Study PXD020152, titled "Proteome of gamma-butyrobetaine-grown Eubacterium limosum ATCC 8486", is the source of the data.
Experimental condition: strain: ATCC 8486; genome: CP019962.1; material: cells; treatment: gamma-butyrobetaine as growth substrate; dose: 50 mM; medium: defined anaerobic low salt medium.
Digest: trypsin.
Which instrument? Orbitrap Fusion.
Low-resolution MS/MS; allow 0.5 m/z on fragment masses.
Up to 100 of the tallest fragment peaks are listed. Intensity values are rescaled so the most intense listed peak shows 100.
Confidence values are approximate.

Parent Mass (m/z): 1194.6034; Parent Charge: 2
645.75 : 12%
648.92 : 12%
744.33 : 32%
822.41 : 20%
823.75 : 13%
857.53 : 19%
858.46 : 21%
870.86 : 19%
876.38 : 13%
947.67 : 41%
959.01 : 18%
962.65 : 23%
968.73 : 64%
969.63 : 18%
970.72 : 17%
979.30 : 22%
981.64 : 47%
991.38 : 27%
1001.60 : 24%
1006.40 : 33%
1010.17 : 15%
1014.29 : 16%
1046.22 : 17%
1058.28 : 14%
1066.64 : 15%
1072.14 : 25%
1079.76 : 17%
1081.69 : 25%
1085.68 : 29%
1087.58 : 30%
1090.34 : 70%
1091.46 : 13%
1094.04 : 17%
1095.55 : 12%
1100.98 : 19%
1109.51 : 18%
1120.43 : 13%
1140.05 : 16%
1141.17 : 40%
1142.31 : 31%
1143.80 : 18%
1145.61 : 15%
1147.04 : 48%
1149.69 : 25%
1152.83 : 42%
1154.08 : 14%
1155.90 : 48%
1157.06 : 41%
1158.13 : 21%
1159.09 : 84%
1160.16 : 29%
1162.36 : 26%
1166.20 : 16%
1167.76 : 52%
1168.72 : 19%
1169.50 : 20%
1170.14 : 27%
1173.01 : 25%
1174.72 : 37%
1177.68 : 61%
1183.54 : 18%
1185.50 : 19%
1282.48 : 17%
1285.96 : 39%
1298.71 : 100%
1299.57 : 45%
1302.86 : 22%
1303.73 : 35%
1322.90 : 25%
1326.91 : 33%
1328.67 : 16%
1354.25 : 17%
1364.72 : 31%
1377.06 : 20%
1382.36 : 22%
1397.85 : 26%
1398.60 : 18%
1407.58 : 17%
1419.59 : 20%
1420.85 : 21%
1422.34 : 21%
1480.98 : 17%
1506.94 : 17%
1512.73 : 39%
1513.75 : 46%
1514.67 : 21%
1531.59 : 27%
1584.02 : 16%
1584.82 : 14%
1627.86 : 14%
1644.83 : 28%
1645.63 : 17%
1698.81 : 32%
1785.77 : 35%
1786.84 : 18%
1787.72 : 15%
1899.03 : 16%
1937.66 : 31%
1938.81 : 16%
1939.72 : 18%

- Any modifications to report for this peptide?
  Yes, the following: carbamidomethylation on C1.

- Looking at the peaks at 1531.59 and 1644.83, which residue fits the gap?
  A difference of 113.24 is observed; it matches leucine or isoleucine (L/I), residue mass 113.08.

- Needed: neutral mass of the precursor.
  By the relation M = (m/z − 1.00728) × 2, M is 2387.192 Da.

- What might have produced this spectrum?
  {"C(+57.02)LSELSDADVNVDIITQTAPVK": "high, 99%"}

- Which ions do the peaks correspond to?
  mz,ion
1298.71,y12
1090.34,b10
1299.57,y12 iso1
1512.73,y14
1303.73,b12
1785.77,y17
744.33,y7
1698.81,y16
1085.68,y10
1644.83,b15
991.38,b9
1531.59,b14
1397.85,y13
1185.50,parent-H2O²⁺
857.53,y8
1786.84,y17 iso1
1899.03,y18
876.38,b8
1091.46,b10 iso1

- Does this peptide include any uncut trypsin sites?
  The peptide contains none.

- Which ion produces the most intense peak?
  It is y12 at m/z 1298.71: the last 12 residues (NVDIITQTAPVK), charge 1+.